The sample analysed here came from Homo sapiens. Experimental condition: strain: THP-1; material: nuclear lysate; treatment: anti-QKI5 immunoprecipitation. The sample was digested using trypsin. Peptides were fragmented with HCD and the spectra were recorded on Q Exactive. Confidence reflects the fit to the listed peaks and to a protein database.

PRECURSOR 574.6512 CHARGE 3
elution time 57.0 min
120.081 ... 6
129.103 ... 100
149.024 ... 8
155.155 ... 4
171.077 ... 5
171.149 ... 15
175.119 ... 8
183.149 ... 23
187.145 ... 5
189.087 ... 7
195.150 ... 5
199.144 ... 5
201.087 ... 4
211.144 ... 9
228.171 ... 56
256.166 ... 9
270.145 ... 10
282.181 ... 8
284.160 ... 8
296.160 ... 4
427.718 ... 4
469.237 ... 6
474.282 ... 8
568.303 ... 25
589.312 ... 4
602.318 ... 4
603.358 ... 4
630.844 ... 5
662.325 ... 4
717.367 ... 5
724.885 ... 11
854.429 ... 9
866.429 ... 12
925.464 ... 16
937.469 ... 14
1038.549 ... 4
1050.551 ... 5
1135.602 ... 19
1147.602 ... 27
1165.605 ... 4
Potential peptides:
1) [Carbamidomethyl]-VVSTLPITHQDWLR	70%
Assignments: a1 (129.103), a2 (228.171), y9-H2O (1147.602), internal LP-CO (183.149), y7-H2O (937.469), y12-H2O²⁺ (724.885), internal LP (211.144), y6 (854.429), b2 (256.166), y3 (474.282), y1 (175.119), internal ST (189.087), y7-H2O²⁺ (469.237), y10-H2O²⁺ (630.844), y5 (717.367), y8-H2O (1050.551), internal ST-H2O (171.077), y6²⁺ (427.718), y4 (589.312), y9 (1165.605)